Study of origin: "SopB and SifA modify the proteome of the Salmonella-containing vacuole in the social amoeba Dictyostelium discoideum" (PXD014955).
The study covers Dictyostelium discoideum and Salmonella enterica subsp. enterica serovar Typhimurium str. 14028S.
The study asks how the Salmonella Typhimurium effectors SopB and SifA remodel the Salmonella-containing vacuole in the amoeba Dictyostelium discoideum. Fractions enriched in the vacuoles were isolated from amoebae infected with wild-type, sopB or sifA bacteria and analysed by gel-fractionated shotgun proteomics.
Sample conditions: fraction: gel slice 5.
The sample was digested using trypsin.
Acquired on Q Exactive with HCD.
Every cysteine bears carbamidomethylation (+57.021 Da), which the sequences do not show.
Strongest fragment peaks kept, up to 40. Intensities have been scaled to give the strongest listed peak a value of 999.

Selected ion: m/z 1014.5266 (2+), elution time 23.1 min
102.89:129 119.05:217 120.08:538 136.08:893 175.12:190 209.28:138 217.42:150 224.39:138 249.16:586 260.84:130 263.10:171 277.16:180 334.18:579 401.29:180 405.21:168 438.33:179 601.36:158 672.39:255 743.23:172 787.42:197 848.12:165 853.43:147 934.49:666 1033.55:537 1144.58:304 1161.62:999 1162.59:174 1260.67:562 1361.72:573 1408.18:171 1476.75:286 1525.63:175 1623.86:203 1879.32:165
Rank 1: YLGAFDTVQVFDAAEIIR, probability 0.99
PTMs: none | Formula: C94H142N22O28 | Explained intensity: 79% | Cleavages seen: 14 of 17 | From protein: Glutamine--fructose-6-phosphate aminotransferase [isomerizing] (DDB_G0286603, Q54LK1) | Residues: 360-377 | Organism: Dictyostelium discoideum
Fragment matches:
102.89 129 unknown
119.05 217 unknown
120.08 538 F immonium
136.08 893 Y immonium
175.12 190 y1
209.28 138 unknown
217.42 150 unknown
224.39 138 unknown
249.16 586 a2
260.84 130 unknown
263.10 171 FD internal
277.16 180 b2
334.18 579 b3
401.29 180 y3
405.21 168 b4
438.33 179 unknown
601.36 158 y5
672.39 255 y6
743.23 172 unknown
787.42 197 y7
848.12 165 unknown
853.43 147 unknown
934.49 666 y8
1033.55 537 y9
1144.58 304 y10-17
1161.62 999 y10
1162.59 174 unknown
1260.67 562 y11
1361.72 573 y12
1408.18 171 unknown
1476.75 286 y13
1525.63 175 unknown
1623.86 203 y14
1879.32 165 unknown